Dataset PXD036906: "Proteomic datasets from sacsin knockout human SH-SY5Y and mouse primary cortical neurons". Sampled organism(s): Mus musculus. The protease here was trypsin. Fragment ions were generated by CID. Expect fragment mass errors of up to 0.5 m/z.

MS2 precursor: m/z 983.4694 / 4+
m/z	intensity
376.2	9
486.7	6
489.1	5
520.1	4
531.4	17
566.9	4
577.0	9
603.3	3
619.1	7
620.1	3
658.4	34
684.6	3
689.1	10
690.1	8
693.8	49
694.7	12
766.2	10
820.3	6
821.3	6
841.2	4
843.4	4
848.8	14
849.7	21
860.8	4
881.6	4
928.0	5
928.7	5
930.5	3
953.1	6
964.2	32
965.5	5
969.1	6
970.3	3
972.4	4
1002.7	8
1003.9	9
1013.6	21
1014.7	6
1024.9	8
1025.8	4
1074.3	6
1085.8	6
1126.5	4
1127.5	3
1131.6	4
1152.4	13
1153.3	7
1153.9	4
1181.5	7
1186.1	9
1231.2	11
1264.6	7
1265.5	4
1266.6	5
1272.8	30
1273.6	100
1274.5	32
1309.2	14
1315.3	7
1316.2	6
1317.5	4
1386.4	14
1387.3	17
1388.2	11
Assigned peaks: 489.1 = y2, 603.3 = y3, 766.2 = y4, 1126.5 = y7, 848.8 = y13++, 928.7 = y14++, 964.2 = y15++, 1013.6 = y16++, 1272.8 = y21++, 689.1 = b4, 1315.3 = b9, 658.4 = b9++, 1386.4 = b10, 693.8 = b10++, 1002.7 = b16++, 1231.2 = b21++, 376.2 = y1 or a2, 1152.4 = y18++ or b8, 1127.5 = y7 M+1, 1316.2 = b9 M+1
ID: [TMT6plex]-SSWVMTC[Carbamidomethyl]AYAPSGNYVAC[Carbamidomethyl]GGLDN[Deamidated]IC[Carbamidomethyl]SIYNLK[TMT6plex], probability 45%; or [TMT6plex]-SSWVMTC[Carbamidomethyl]AYAPSGN[Deamidated]YVAC[Carbamidomethyl]GGLDNIC[Carbamidomethyl]SIYNLK[TMT6plex], probability 40%
The site of the modification is ambiguous.
Observed mass: 3929.848 Da